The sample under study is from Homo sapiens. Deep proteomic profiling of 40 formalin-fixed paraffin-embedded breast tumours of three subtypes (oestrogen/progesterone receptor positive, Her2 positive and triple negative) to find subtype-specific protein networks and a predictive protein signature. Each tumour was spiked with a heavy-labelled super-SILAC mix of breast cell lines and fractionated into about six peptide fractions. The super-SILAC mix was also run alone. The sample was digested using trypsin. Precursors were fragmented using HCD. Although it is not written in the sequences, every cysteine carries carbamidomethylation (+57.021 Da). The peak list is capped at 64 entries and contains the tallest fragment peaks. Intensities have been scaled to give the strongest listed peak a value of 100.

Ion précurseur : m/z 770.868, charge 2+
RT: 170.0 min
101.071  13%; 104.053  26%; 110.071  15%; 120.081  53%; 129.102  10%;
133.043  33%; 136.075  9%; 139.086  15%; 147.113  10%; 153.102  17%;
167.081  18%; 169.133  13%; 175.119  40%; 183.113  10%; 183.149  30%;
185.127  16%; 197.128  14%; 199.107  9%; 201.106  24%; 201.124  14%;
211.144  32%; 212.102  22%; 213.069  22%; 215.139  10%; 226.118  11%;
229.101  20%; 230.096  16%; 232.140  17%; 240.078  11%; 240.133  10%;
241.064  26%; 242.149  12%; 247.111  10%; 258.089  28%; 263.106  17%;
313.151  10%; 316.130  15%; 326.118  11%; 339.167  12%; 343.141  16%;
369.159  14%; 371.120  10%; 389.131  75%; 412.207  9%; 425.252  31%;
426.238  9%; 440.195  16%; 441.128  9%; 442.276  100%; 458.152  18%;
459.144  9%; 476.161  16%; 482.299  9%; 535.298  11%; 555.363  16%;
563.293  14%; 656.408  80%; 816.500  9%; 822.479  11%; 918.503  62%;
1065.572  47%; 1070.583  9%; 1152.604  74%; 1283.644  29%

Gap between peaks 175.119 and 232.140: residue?
Delta = 57.021; match: glycine (G) (residue mass 57.021).

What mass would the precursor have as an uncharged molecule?
Multiplying (m/z − 1.00728) by 2 gives a neutral mass of 1539.721 Da.

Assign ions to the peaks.
- 175.119: y1
- 232.140: y2
- 442.276: y4
- 555.363: y5
- 656.408: y6
- 918.503: y8
- 1065.572: y9
- 1152.604: y10
- 1283.644: y11
- 258.089: b2
- 389.131: b3
- 476.161: b4
- 425.252: y4-17
- 240.078: b2-18
- 371.120: b3-18
- 458.152: b4-18
- 133.043: a1
- 230.096: a2
- 183.149: int(IP-28)
- 197.128: int(TI-18)
- 201.106: int(PM-28)
- 211.144: int(IP)
- 215.139: int(TI)
- 229.101: int(PM)
- 316.130: int(PMS)
- 104.053: M immonium
- 120.081: F immonium

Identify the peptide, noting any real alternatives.
CPMSFFDTIPIGR
Chance of being right: 99%

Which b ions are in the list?
b2, b3 and b4.